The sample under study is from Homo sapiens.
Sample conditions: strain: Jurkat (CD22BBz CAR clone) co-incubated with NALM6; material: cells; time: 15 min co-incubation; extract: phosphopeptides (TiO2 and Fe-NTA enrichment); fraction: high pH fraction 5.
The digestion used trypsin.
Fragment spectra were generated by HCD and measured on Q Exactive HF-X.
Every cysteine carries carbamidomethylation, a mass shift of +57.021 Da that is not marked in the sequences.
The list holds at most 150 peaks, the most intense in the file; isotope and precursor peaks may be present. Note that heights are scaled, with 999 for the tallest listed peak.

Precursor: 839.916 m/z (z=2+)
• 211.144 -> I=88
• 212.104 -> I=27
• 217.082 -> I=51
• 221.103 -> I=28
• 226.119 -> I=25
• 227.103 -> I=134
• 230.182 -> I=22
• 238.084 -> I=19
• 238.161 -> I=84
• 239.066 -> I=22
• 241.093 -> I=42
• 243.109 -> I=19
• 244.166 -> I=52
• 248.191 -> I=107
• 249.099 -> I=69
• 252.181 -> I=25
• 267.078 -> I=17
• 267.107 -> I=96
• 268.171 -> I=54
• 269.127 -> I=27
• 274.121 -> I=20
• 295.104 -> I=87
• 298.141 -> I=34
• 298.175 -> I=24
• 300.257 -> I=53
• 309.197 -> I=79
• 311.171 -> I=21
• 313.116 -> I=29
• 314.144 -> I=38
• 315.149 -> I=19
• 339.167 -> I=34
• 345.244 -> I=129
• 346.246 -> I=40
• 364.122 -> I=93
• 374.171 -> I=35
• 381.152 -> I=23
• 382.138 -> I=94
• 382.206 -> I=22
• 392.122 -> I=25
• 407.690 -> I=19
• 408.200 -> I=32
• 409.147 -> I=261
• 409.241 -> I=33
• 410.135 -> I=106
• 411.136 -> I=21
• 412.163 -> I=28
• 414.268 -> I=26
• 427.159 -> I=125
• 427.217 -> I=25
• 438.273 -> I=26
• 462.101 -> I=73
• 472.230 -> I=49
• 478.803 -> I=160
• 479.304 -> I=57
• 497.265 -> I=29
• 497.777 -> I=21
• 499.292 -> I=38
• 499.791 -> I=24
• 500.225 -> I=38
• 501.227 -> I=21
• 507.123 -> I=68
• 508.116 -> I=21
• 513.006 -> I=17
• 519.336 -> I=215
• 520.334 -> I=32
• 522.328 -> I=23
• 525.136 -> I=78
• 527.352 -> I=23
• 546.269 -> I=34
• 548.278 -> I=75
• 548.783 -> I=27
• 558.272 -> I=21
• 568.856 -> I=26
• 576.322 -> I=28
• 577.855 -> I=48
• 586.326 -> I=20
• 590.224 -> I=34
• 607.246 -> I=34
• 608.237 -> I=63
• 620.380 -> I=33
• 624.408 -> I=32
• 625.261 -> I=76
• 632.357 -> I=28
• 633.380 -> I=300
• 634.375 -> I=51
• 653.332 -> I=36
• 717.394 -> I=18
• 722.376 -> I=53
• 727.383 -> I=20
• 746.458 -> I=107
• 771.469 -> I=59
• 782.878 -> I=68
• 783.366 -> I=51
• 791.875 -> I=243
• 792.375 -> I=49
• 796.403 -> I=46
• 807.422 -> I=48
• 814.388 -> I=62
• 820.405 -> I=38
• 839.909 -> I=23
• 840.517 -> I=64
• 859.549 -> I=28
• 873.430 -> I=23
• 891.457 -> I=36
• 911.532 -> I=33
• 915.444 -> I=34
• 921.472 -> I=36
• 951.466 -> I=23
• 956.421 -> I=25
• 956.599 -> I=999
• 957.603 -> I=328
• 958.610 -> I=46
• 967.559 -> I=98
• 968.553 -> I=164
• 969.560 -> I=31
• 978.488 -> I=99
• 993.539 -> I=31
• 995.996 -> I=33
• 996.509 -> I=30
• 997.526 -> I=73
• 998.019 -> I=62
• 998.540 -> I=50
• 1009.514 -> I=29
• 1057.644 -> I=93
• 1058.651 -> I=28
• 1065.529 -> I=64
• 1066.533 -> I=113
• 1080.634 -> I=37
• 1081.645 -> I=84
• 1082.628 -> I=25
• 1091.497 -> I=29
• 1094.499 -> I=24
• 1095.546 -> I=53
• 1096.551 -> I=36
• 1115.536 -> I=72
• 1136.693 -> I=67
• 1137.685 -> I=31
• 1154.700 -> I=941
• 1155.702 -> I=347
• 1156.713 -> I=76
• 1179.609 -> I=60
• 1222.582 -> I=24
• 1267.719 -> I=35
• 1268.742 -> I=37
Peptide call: EGS[Phospho]GNPTPLINPLAGR[Label:13C(6)] [firm]
Elemental formula: C62[13C]6H114N21O26P
Matched intensity: 46%
Backbone bonds with an ion: 10 of 15
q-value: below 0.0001
Observed mass: 1677.817 Da
Residues whose order the peaks leave open: E1-G4, P12-L13, G15-R16
Assignments:
238.161: y2 +GR[Label:13C(6)]
309.197: y3 +A
519.336: y5 +PL
633.380: y6 +N
746.458: y7 +I
859.549: y8 +L
956.599: y9 +P
478.803: y9²⁺
1057.644: y10 +T
1154.700: y11 +P
577.855: y11²⁺
1268.742: y12 +N
525.136: b5
1136.693: y11-H2O
313.116: b4-H3PO4
427.159: b5-H3PO4
507.123: b5-H2O
625.261: b7-H3PO4
211.144: internal PL
212.104: internal NP
269.127: internal GNP
438.273: internal PLIN
522.328: internal PTPLI
479.304: y9²⁺ isotope
957.603: y9 isotope
958.610: y9 2nd isotope
1058.651: y10 isotope
1155.702: y11 isotope
1156.713: y11 2nd isotope